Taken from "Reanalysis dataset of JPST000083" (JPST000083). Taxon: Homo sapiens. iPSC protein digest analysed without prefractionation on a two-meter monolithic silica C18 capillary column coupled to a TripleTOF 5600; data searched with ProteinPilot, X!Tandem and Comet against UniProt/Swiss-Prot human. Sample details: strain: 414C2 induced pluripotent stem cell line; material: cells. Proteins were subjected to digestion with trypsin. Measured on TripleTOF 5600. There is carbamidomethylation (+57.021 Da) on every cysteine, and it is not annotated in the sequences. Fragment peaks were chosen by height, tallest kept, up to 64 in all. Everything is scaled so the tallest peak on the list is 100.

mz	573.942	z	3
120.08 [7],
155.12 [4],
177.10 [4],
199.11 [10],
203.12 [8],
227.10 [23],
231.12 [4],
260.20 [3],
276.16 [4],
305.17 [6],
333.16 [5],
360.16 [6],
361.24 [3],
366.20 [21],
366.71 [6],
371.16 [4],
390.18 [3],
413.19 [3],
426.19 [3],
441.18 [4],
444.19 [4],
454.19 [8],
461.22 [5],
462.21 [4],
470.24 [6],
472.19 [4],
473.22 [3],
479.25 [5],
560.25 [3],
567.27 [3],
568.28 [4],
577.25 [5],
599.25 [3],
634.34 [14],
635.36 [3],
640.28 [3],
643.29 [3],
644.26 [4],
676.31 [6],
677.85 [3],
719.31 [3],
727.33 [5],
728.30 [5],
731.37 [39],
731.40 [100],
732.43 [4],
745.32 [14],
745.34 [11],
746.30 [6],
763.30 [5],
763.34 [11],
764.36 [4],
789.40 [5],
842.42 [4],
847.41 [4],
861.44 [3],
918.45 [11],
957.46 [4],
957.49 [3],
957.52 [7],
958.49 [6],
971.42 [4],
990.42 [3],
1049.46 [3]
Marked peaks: 120.08 = immonium F; 199.11 = int. TP; 227.10 = int. PE; 260.20 = y2; 361.24 = y3; 366.20 = y7 2+; 371.16 = int. EPGS; 390.18 = int. GGFQ; 444.19 = b5-NH3; 461.22 = b5; 470.24 = y9-H2O 2+; 479.25 = y9 2+; 568.28 = precursor-NH3 3+; 634.34 = y6; 731.40 = y7; 745.32 = b9-H2O; 746.30 = b9-NH3; 763.34 = b9; 842.42 = y8-H2O; 957.49 = y9; 971.42 = b11-H2O
Top hit: AGGFQGSGTPEPGSETLK
Reliability: very likely, 90%
Also possible: none
Chemical formula: C73H114N20O28 | Explained intensity: 52% | Backbone bonds with an ion: 6 of 17 | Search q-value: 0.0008 | From protein: Sal-like protein 4 (SALL4, Q9UJQ4) | Position in protein: 533-550 | Precursor neutral mass: 1718.804 Da